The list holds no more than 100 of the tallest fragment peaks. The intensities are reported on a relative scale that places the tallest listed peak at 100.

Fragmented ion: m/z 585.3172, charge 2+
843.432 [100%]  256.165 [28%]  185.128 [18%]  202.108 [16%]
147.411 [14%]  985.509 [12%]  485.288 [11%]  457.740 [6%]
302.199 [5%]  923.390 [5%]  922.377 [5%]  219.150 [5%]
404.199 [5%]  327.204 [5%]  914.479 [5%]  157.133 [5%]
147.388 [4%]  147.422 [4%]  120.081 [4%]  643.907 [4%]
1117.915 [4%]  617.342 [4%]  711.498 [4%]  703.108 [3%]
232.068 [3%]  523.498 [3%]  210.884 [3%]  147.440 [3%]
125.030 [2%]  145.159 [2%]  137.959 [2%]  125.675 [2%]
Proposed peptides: {"ALAAPEDAGARK": "80%"}
Precursor neutral mass: 1168.620 Da
Peaks accounted for: 843.432 = y8 | 256.165 = b3 | 185.128 = b2 | 985.509 = y10 | 485.288 = y5-NH3 | 457.740 = y9²⁺ | 327.204 = b4 | 914.479 = y9 | 157.133 = a2 | 617.342 = y6

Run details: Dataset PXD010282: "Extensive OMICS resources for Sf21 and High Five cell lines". Species listed for the study: Spodoptera frugiperda and Trichoplusia ni. Sample details: strain: High Five; material: cells; extract: tryptic peptides, high pH reversed-phase prefractionated; method: MaxQuant Andromeda peak list, HCD FTMS. Proteins were cut into peptides with trypsin. Peaks come from MaxQuant's processed lists, in which most multiply charged fragments are given as 1+.